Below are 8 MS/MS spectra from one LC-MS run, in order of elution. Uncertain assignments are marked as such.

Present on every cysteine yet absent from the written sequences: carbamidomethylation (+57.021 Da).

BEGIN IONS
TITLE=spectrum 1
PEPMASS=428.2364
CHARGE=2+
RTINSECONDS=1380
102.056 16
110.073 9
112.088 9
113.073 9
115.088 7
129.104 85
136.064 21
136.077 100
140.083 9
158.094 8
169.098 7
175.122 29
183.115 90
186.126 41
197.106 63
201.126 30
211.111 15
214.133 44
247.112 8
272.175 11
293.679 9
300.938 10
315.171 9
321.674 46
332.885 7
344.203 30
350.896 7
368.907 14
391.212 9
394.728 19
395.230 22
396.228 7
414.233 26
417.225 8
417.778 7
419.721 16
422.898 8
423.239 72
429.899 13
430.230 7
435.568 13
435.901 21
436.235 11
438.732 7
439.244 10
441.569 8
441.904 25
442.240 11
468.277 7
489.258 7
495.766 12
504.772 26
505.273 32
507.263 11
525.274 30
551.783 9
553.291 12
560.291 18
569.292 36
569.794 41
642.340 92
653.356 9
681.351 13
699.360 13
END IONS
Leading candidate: GRPQNQR (prob. 0.70)
Fragment assignments: {"y5+": 642.340, "b2-NH3+": 197.106, "y5++": 321.674, "b2+": 214.133, "y1+": 175.122, "precursor-NH3++": 419.721, "b6+": 681.351, "b5+": 553.291, "b4+": 439.244, "immonium R-NH3": 112.088, "a6+": 653.356, "y6-NH3++": 391.212, "y3+": 417.225, "y1-NH3+": 158.094}

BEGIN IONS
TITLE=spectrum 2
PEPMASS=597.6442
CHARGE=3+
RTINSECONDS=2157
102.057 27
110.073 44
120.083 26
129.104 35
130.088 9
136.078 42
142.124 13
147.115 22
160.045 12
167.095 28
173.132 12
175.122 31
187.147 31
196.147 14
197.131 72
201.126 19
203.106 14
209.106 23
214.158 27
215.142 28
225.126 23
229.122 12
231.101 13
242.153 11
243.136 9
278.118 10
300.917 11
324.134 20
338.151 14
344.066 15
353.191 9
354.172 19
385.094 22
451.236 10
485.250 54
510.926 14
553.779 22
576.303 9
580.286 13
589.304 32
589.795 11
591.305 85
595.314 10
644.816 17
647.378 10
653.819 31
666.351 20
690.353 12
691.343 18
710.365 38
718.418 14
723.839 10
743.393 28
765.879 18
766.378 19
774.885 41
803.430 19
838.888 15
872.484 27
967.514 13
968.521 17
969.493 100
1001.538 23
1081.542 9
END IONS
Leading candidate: QLELEAHPEGGYYKR selected as M+1 (prob. 0.99)
Calculated mass: 1788.8795 Da; Backbone bonds with an ion: 8 of 14
Fragment assignments: {"y8+": 969.493, "precursor-H2O+++": 591.305, "y8++": 485.250, "immonium H": 110.073, "immonium Y": 136.078, "y13++": 774.885, "y12++": 710.365, "y10++": 589.304, "y11++": 653.819, "y1+": 175.122, "y6+": 743.393, "internal-LE-CO": 215.142, "immonium E": 102.057, "a2+": 214.158, "internal-AH": 209.106, "b2-NH3+": 225.126, "y9++": 553.779, "b6-H2O+": 666.351, "y13-NH3++": 766.378, "b3-NH3+": 354.172, "y13-H2O++": 765.879, "y11-H2O++": 644.816, "internal-EAH": 338.151, "b2+": 242.153, "internal-GGY": 278.118, "b5-H2O+": 595.314, "b8-NH3++": 451.236, "internal-LE": 243.136}

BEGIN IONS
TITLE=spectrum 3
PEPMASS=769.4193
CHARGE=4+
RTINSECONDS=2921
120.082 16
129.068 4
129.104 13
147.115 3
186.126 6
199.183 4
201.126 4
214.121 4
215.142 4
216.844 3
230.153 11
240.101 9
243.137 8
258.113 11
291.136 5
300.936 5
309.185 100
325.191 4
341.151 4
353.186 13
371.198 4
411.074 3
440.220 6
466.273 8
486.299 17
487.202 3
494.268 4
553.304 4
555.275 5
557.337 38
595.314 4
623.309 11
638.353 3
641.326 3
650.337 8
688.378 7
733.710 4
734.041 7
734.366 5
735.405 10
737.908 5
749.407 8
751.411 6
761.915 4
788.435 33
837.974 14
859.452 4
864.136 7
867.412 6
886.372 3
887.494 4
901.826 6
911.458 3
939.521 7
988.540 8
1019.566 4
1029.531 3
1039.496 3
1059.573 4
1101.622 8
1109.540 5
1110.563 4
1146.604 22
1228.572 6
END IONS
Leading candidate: EQLIESQKN[+0.9840]GASLVTVTKPNSVVAEQFR selected as M+1 (prob. 0.90)
Calculated mass: 3072.6091 Da; Backbone bonds with an ion: 11 of 27
Fragment assignments: {"y14++": 788.435, "y10+": 1146.604, "immonium F": 120.082, "y15++": 837.974, "b3-H2O+": 353.186, "b2+": 258.113, "b2-H2O+": 240.101, "y6+": 749.407, "b4-H2O+": 466.273, "y5+": 650.337, "y12++": 688.378, "y26+++": 939.521, "y24+++": 864.136, "y25+++": 901.826, "y13++": 737.908, "b10-H2O+": 1110.563, "b3+": 371.198, "y20++": 1059.573, "b5-H2O+": 595.314}

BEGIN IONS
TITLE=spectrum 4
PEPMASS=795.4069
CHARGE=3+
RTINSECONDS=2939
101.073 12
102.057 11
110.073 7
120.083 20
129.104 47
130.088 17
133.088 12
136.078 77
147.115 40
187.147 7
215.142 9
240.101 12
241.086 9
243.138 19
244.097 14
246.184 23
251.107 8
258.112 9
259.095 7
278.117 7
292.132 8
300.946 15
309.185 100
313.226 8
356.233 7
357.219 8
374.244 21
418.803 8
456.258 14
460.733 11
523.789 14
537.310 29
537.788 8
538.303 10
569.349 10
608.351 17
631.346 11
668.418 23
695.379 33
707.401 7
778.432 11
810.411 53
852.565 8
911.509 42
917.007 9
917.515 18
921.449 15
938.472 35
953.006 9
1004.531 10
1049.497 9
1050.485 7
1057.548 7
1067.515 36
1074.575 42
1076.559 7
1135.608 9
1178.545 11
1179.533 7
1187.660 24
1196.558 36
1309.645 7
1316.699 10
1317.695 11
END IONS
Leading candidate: KIAQQVQDYLEEQDSAYQVK selected as M+1 (prob. 0.99)
Calculated mass: 2382.1703 Da; Backbone bonds with an ion: 15 of 19
Fragment assignments: {"immonium Y": 136.078, "y7+": 810.411, "y1-H2O+": 129.104, "b9+": 1074.575, "b8+": 911.509, "y1+": 147.115, "y10+": 1196.558, "y9+": 1067.515, "y8+": 938.472, "y6+": 695.379, "y4+": 537.310, "b10+": 1187.660, "b6+": 668.418, "y2+": 246.184, "y3+": 374.244, "internal-LE": 243.138, "y1-NH3+": 130.088, "y5+": 608.351, "y8-NH3+": 921.449, "internal-QD": 244.097, "b8++": 456.258, "immonium Q": 101.073, "internal-EQ-H2O": 240.101, "y10-H2O+": 1178.545, "immonium E": 102.057, "b11+ 13C": 1317.695, "y8-H2O++": 460.733, "b5+": 569.349, "b11+": 1316.699, "internal-LE-CO": 215.142, "internal-EE-H2O": 241.086, "y9-H2O+": 1049.497, "internal-EQ": 258.112, "internal-YQ": 292.132, "b9++": 537.788, "b3+": 313.226, "y3-NH3+": 357.219, "y10-NH3+": 1179.533, "y3-H2O+": 356.233, "y9-NH3+": 1050.485, "internal-EE": 259.095, "y11+": 1309.645, "b9-NH3+": 1057.548}

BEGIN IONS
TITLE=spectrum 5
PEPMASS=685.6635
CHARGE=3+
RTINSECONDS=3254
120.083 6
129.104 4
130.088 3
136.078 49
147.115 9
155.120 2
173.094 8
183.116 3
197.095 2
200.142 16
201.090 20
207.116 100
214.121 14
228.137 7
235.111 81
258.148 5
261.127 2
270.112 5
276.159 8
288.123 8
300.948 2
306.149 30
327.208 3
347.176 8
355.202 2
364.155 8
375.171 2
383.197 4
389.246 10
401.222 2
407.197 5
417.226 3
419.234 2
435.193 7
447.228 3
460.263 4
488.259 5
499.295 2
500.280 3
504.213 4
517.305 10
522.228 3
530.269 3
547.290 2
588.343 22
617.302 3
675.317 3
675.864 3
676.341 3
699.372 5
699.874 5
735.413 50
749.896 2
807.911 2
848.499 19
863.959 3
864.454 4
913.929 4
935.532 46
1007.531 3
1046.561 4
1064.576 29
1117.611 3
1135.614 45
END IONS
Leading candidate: NLGFCITGEHSFMLGQDK selected as M+1 (prob. 0.40)
Fragment assignments: {"a2+": 200.142, "y1+": 147.115, "b2+": 228.137, "immonium F": 120.083, "y16++": 913.929, "y1-H2O+": 129.104, "y1-NH3+": 130.088, "y12++": 675.317, "y4+": 447.228}

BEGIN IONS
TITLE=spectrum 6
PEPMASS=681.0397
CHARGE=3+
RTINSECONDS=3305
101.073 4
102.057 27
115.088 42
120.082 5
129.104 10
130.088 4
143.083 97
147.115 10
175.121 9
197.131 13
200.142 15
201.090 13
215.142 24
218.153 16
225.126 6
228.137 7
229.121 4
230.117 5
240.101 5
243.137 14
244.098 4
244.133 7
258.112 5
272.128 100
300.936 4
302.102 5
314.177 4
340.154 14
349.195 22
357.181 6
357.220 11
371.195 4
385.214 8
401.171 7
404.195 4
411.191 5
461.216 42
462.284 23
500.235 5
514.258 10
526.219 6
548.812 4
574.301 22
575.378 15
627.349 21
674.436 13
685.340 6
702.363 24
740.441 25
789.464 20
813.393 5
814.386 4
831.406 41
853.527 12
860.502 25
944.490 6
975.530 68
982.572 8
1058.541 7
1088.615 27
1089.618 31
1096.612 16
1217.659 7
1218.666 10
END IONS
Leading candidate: KQLEGAILENIEQIGNDR selected as M+1 (prob. 0.99)
Calculated mass: 2039.0647 Da; Backbone bonds with an ion: 11 of 17
Fragment assignments: {"y4+": 461.216, "y7+": 831.406, "immonium E": 102.057, "b7+": 740.441, "y6+": 702.363, "y5+": 574.301, "b6+": 627.349, "b10+": 1096.612, "b8+": 853.527, "y1+": 175.121, "b9+": 982.572, "y9+": 1058.541, "y8+": 944.490, "y6-NH3+": 685.340, "internal-LEN": 357.181, "internal-EGA": 258.112, "y7-H2O+": 813.393, "b2-H2O++": 120.082, "internal-EGA-H2O": 240.101, "y3+": 404.195, "b10++": 548.812, "immonium Q": 101.073, "internal-QLE": 371.195, "y7-NH3+": 814.386}

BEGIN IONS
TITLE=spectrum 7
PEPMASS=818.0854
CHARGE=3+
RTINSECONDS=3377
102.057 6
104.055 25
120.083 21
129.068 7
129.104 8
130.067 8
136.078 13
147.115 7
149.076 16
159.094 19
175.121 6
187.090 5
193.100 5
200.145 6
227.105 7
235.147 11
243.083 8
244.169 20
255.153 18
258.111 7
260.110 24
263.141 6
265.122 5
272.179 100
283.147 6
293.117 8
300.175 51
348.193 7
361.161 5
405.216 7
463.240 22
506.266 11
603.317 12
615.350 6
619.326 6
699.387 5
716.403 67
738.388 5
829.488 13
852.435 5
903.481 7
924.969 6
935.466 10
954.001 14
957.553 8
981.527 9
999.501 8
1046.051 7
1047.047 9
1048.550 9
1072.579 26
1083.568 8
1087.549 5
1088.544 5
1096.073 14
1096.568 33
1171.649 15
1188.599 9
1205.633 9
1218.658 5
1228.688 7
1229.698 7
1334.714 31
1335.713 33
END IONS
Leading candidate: AGETWTSDFDLEQLTGTNKIPK selected as M+1 (prob. 0.90)
Calculated mass: 2450.1965 Da; Backbone bonds with an ion: 7 of 21
Fragment assignments: {"immonium F": 120.083, "y2+": 244.169, "immonium W": 159.094, "y17++": 954.001, "y18++": 1047.047, "y1-H2O+": 129.104, "b2+": 129.068, "y16++": 903.481, "b3+": 258.111, "y1+": 147.115, "immonium E": 102.057}

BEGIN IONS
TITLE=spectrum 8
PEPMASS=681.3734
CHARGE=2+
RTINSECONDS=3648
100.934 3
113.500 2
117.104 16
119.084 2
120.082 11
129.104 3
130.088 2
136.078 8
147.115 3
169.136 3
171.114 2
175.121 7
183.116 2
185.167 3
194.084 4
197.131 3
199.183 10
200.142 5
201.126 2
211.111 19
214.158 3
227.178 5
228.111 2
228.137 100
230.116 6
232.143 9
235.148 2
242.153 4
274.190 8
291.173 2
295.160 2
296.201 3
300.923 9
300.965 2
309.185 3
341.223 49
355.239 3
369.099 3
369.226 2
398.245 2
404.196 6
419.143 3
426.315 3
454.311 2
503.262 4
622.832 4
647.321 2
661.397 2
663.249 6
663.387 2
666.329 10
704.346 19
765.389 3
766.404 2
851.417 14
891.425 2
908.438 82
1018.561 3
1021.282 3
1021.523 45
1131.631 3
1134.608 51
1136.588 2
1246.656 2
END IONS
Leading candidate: VQLIGFGN[-17.0265]FEVR (prob. 0.70)
Fragment assignments: {"b2+": 228.137, "y8+": 908.438, "y10+": 1134.608, "b3+": 341.223, "y9+": 1021.523, "y6+": 704.346, "b2-NH3+": 211.111, "y7+": 851.417, "immonium F": 120.082, "internal-LI-CO": 199.183, "y2+": 274.190, "y1+": 175.121, "a2+": 200.142, "internal-LI": 227.178, "y11-H2O++": 622.832, "internal-QL": 242.153, "a4+": 426.315, "internal-QL-CO": 214.158, "internal-QLI": 355.239, "y5+": 647.321, "b4+": 454.311, "internal-IG": 171.114}

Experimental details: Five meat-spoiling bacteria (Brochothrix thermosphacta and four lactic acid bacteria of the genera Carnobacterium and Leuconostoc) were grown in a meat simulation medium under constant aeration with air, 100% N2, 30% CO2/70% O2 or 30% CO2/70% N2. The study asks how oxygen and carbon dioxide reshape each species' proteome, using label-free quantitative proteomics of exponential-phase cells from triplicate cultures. Experimental condition: material: bacterial cells; medium: meat simulation medium; time: exponential growth phase. Peptides were produced with trypsin as the protease. The spectra come from Q Exactive HF-X, and fragmentation was by HCD.